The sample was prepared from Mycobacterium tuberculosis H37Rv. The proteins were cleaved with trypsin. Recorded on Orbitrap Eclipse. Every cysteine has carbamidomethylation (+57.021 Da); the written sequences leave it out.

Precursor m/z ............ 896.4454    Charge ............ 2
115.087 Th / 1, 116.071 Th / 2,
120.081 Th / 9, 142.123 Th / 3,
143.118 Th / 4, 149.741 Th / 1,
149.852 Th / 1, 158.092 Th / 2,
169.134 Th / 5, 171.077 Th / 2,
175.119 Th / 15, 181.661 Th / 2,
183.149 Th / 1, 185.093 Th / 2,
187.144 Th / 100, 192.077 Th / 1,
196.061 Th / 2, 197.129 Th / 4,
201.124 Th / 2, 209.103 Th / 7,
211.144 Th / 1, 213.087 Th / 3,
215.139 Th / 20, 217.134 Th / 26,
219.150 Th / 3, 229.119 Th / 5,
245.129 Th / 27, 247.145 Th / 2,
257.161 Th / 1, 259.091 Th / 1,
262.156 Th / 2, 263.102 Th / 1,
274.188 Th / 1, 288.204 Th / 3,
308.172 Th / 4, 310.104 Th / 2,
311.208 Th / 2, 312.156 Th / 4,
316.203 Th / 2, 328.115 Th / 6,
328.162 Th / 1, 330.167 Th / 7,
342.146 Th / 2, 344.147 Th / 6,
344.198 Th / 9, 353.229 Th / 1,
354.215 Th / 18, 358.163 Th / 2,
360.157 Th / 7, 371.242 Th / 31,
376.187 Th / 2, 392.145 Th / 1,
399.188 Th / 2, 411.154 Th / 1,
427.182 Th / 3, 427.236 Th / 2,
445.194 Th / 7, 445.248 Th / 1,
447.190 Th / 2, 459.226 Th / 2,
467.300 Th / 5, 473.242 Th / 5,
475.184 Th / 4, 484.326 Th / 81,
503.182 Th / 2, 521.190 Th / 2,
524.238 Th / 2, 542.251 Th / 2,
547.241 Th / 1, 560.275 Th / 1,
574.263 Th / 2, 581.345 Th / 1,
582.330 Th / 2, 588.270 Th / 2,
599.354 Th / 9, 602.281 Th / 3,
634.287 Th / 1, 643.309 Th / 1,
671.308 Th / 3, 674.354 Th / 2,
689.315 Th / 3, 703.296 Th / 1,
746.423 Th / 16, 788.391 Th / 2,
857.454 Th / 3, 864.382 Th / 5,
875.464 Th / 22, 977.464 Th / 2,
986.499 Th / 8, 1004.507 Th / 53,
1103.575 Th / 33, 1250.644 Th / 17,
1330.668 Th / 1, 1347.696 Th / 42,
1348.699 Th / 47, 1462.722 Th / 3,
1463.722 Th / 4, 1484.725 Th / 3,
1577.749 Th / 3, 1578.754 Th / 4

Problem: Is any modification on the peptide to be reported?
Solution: Negative.

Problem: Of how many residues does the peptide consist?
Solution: Peptide length = 15 residues.

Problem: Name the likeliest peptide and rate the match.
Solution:
1. TLDDPFVEEFDLPVR (0.99)

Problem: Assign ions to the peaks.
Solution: 120.081 = immonium F; 158.092 = y1-NH3; 175.119 = y1; 183.149 = int. LP-CO; 185.093 = int. DP-CO; 187.144 = a2; 197.129 = b2-H2O; 201.124 = int. LD-CO; 211.144 = int. LP; 213.087 = int. DP; 215.139 = b2; 217.134 = int. PF-CO; 219.150 = int. FV-CO; 229.119 = int. LD; 245.129 = int. PF; 247.145 = int. FV; 257.161 = y2-NH3; 259.091 = int. EE; 263.102 = int. FD; 274.188 = y2; 312.156 = b3-H2O; 328.115 = int. DDP; 330.167 = b3; 344.147 = int. LDD; 344.198 = int. PFV; 353.229 = y3-H2O; 354.215 = y3-NH3; 358.163 = int. VEE; 360.157 = int. DPF; 371.242 = y3; 376.187 = int. FVE; 392.145 = int. EFD; 427.182 = b4-H2O; 445.194 = b4; 459.226 = int. DPFV; 467.300 = y4-NH3; 473.242 = int. PFVE; 475.184 = int. DDPF; 484.326 = y4; 521.190 = int. EEFD; 524.238 = b5-H2O; 542.251 = b5; 581.345 = y5-H2O; 582.330 = y5-NH3; 599.354 = y5; 602.281 = int. PFVEE; 671.308 = b6-H2O; 674.354 = y11²⁺; 689.315 = b6; 746.423 = y6; 788.391 = b7; 857.454 = y7-H2O; 875.464 = y7; 986.499 = y8-H2O; 1004.507 = y8; 1103.575 = y9; 1250.644 = y10; 1330.668 = y11-NH3; 1347.696 = y11; 1348.699 = y11 iso1; 1462.722 = y12; 1463.722 = y12 iso1; 1577.749 = y13; 1578.754 = y13 iso1

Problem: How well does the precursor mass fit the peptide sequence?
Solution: Theory gives m/z 896.4436; the error is then +2.0 ppm.

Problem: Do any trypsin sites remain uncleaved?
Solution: None were missed.

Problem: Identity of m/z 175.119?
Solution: The ion at m/z 175.119 is y1, corresponding to the last residue (R), charge 1+.